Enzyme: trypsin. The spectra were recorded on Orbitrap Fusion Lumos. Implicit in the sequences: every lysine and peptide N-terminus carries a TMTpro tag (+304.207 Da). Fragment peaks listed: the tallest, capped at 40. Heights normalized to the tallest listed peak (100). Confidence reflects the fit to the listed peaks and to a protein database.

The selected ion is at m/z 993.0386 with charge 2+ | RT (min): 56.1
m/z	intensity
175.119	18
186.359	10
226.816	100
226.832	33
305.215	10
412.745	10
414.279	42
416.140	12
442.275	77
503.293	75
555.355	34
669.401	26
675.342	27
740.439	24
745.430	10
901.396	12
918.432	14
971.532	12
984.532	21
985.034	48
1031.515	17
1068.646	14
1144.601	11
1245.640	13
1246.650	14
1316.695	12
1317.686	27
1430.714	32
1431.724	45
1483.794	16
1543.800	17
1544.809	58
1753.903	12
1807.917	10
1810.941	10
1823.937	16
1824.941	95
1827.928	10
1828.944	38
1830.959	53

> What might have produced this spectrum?
HLNATIINEGDINTR
Chance of being right: 0.99
Lower-ranked matches: nothing close

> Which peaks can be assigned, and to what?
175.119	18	y1
186.359	10	unknown
226.816	100	unknown
226.832	33	unknown
305.215	10	cleaved tag
412.745	10	unknown
414.279	42	a1
416.140	12	int NEGD
442.275	77	b1
503.293	75	y4
555.355	34	b2
669.401	26	b3
675.342	27	y6
740.439	24	b4
745.430	10	unknown
901.396	12	y8-NH3
918.432	14	y8
971.532	12	unknown
984.532	21	parent-NH3++
985.034	48	parent-NH3++ iso1
1031.515	17	y9
1068.646	14	unknown
1144.601	11	y10
1245.640	13	y11
1246.650	14	y11 iso1
1316.695	12	y12
1317.686	27	unknown
1430.714	32	y13
1431.724	45	y13 iso1
1483.794	16	unknown
1543.800	17	y14
1544.809	58	unknown
1753.903	12	unknown
1807.917	10	unknown
1810.941	10	b14
1823.937	16	unknown
1824.941	95	unknown
1827.928	10	unknown
1828.944	38	unknown
1830.959	53	unknown